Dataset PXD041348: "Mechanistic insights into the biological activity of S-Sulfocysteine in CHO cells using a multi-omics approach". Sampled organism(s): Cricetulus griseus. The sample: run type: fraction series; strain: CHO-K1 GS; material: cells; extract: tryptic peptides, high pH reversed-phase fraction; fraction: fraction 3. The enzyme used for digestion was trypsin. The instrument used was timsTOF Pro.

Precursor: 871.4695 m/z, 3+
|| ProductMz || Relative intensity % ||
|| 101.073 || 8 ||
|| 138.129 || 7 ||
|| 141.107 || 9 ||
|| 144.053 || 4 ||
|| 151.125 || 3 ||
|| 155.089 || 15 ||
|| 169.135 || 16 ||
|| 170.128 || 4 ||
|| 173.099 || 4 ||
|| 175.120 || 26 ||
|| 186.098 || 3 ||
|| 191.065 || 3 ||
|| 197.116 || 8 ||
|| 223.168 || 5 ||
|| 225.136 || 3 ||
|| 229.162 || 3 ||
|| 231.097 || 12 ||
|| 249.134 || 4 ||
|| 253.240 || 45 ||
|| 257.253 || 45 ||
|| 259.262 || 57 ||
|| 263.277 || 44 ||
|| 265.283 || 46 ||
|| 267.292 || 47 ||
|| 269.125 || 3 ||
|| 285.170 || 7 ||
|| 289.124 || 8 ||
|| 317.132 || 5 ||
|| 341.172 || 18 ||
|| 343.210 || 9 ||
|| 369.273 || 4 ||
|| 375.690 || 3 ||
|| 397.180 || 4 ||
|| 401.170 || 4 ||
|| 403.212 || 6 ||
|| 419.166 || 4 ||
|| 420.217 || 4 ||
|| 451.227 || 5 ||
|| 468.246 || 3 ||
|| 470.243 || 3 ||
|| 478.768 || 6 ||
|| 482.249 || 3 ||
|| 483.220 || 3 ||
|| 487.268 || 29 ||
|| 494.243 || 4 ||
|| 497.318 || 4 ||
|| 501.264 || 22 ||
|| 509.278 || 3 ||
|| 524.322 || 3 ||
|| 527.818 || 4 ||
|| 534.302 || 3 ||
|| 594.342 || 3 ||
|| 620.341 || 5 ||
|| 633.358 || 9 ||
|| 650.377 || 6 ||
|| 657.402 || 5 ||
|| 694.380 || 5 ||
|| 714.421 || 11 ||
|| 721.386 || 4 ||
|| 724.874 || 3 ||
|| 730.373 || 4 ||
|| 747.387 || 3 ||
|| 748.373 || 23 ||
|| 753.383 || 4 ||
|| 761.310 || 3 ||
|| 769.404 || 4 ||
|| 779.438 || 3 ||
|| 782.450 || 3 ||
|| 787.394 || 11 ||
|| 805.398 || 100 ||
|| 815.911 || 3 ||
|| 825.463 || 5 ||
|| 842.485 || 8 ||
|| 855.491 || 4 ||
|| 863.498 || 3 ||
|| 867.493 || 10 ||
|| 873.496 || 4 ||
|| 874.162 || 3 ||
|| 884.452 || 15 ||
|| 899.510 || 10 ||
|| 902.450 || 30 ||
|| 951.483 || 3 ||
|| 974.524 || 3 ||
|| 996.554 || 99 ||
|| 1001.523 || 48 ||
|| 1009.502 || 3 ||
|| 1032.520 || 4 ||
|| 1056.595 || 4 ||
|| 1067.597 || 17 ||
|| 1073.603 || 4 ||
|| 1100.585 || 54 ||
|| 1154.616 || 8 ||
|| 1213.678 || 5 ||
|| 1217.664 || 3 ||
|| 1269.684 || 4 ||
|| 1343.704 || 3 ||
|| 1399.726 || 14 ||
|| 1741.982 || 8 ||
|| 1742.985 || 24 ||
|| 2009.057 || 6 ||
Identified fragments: y(1) = 175.120, int(PGQGG) = 397.180, y(11)++ = 534.302, b(3) = 633.358, y(6) = 657.402, y(7) = 714.421, b(4)-H2O = 730.373, b(4) = 748.373, b(5)-H2O = 787.394, b(5) = 805.398, y(8)-NH3 = 825.463, y(8) = 842.485, b(6)-H2O = 884.452, y(9) = 899.510, b(6) = 902.450, y(10) = 996.554, b(7) = 1001.523, y(11) = 1067.597, b(8) = 1100.585, y(12) = 1154.616, b(9) = 1213.678, y(15) = 1399.726
Sequence: (+304.21)-AQEDGPVVIGSTSAPGQGGILAQR
Match confidence: very strong, 99%
Monoisotopic mass: 2611.3890 Da | Precursor error: -0.9 ppm | Explained intensity: 42% | Backbone bonds with an ion: 15 of 23 | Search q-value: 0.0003 | From protein: Translocon-associated protein subunit beta (Ssr2, G3HGA2) | Position in protein: 114-137 | Cleavage: one end was not made by the enzyme